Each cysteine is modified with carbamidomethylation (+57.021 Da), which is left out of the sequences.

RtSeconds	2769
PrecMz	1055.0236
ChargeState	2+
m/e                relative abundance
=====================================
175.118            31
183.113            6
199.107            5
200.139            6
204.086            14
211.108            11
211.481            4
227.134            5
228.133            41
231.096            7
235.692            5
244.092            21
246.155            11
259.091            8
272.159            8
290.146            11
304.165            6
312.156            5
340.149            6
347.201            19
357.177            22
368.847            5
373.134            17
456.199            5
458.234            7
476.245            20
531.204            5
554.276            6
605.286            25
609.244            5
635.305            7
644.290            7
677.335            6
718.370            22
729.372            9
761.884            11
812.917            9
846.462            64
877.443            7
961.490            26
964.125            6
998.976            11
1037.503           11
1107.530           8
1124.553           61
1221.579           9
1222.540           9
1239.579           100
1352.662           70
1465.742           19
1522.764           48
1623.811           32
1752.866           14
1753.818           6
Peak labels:
y10	1239.58
y11	1352.66
y7	846.46
y9	1124.55
y13	1522.76
b2	228.13
y14	1623.81
y1	175.12
y8	961.49
y5	605.29
y6	718.37
b3	357.18
int. NE	244.09
y4	476.25
y3	347.20
y12	1465.74
int. NEE	373.13
y15	1752.87
y2	246.16
b2-NH3	211.11
y13^2	761.88
y10-NH3	1222.54
y10-H2O	1221.58
y9-NH3	1107.53
int. TGL	272.16
int. EE	259.09
int. ET	231.10
b6	644.29
y4-H2O	458.23
a2	200.14
b3-NH3	340.15
Peptide matches:
1. LNEETGLIDYDKLEETAR, 99%
Modifications: none; Share of listed intensity explained: 82%; Measured neutral mass: 2108.033 Da

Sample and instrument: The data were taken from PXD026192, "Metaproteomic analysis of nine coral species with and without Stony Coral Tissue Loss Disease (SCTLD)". The sample: organism: Dichocoenia stokesii; material: coral nubbin (tissue with skeleton). The enzyme used for digestion was trypsin. Recorded on Orbitrap Fusion Lumos.